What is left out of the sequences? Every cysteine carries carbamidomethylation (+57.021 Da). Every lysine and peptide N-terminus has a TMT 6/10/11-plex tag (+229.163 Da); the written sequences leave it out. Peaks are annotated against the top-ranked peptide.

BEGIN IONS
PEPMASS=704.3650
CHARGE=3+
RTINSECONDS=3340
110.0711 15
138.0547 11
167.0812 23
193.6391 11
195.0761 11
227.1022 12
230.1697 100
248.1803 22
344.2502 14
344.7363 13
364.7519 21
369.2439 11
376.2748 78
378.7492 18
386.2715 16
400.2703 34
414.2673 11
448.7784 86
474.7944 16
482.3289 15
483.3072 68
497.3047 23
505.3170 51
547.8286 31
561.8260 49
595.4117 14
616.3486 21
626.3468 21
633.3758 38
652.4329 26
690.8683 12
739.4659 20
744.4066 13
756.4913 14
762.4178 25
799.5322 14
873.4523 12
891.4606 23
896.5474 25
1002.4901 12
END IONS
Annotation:
y1 +K 376.2748
y2 +E 505.3170
y3 +Q 633.3758
y4 +E 762.4178
y5 +E 891.4606
b1 +R 386.2715
b1^2 193.6391
b5 756.4913
b5^2 378.7492
b6^2 +A 414.2673
y3-17 616.3486
y4-18 744.4066
y5-18 873.4523
y6-18 1002.4901
b2-17 482.3289
b3-17 595.4117
b4-17 652.4329
b5-17 739.4659
b7-98 896.5474
b7-98^2 448.7784
b8-98^2 497.3047
b9-98^2 561.8260
b10-98^2 626.3468
b11-98^2 690.8683
int(PE) 227.1022
cleaved tag 230.1697
Proposed peptide: RILGSAS[+79.9663]PEEEQEK (prob. 0.99)
PTMs: phosphorylation on S7
Molecular formula: C81[13C]8H150N21[15N]2O33P
Calculated monoisotopic mass: 2110.0713 Da
Backbone bonds with an ion: 8 of 13
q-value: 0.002
Protein match: SUZ RNA-binding domain-containing (SZRD1, Q7Z422)
Protein's organism: Homo sapiens
Order taken from the database: I2-S5, S7-E9

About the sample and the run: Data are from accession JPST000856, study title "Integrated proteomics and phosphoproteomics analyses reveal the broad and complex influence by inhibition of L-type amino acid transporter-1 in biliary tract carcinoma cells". The sample was obtained from Homo sapiens. Experimental condition: strain: HuCCT1; material: biliary tract cancer cells; extract: IMAC phosphopeptide enrichment. Peptides were generated by digestion with trypsin. Mass spectrometer used: Q Exactive.